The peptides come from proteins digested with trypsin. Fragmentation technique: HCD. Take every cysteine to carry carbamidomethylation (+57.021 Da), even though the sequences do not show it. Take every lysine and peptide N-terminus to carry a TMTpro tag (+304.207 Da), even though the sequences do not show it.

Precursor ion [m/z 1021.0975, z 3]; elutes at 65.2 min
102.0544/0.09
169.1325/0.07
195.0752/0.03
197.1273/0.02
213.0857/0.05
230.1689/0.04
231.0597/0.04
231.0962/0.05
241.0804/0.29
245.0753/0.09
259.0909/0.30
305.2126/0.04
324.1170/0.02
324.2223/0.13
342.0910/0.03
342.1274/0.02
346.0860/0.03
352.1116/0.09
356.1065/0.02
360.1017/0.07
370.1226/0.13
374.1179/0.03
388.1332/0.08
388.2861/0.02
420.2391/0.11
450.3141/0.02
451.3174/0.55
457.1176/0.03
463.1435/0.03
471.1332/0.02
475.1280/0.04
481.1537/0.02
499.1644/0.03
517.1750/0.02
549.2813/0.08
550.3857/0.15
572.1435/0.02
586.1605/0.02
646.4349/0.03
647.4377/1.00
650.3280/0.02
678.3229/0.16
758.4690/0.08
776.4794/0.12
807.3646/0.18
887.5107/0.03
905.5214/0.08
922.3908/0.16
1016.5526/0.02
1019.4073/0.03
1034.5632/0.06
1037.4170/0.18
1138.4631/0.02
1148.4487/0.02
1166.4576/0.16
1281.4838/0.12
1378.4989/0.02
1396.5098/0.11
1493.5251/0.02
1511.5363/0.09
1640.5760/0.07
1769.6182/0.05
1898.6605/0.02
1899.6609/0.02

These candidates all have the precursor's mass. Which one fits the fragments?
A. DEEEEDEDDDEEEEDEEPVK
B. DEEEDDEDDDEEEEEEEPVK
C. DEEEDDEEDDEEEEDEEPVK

(B)
Matches among the b and y ions: 10 for A, 20 for B and 13 for C.

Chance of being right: 99%
Peak labels: 102.0544 = immonium E; 169.1325 = int PV-CO; 197.1273 = int PV; 231.0597 = int DD; 231.0962 = int EE-CO; 241.0804 = int EE-H2O; 245.0753 = int ED; 259.0909 = int EE; 305.2126 = cleaved tag; 324.2223 = y3^2; 342.0910 = int EDD-H2O; 346.0860 = int DDD; 356.1065 = int EED-H2O; 360.1017 = int EDD; 370.1226 = int EEE-H2O; 374.1179 = int EED; 388.1332 = int EEE; 420.2391 = b1; 451.3174 = y1; 475.1280 = int DDED; 517.1750 = int EEEE; 549.2813 = b2; 550.3857 = y2; 647.4377 = y3; 650.3280 = a3; 678.3229 = b3; 758.4690 = y4-H2O; 776.4794 = y4; 807.3646 = b4; 887.5107 = y5-H2O; 905.5214 = y5; 922.3908 = b5; 1016.5526 = y6-H2O; 1019.4073 = b6-H2O; 1034.5632 = y6; 1037.4170 = b6; 1138.4631 = a7; 1148.4487 = b7-H2O; 1166.4576 = b7; 1281.4838 = b8; 1378.4989 = b9-H2O; 1396.5098 = b9; 1493.5251 = b10-H2O; 1511.5363 = b10; 1640.5760 = b11; 1769.6182 = b12; 1898.6605 = b13; 1899.6609 = b13 13C